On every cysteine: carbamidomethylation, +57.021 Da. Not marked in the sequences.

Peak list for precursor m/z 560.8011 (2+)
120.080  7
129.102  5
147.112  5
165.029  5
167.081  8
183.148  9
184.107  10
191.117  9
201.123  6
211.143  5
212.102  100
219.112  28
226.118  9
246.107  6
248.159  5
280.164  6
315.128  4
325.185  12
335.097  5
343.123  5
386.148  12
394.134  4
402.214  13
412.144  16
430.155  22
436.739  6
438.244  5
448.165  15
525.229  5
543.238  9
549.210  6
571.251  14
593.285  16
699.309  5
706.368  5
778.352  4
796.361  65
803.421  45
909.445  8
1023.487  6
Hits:
1. FAVPITESTR [high]
Chemical formula: C50H81N13O16
Calculated monoisotopic mass: 1119.5924 Da
Bonds covered: 4 of 9
Order not shown by the fragments: F1-A2, T6-R10
Ions assigned:
immonium F	120.08
a2+	191.12
b2+	219.11
y7++	402.21
y5+	593.29
y6+	706.37
y7+	803.42

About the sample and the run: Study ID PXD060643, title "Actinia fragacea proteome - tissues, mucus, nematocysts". Sample organism: Actinia fragacea. Protein digestion was performed with trypsin. Recorded with HCD fragmentation (instrument: Q Exactive HF).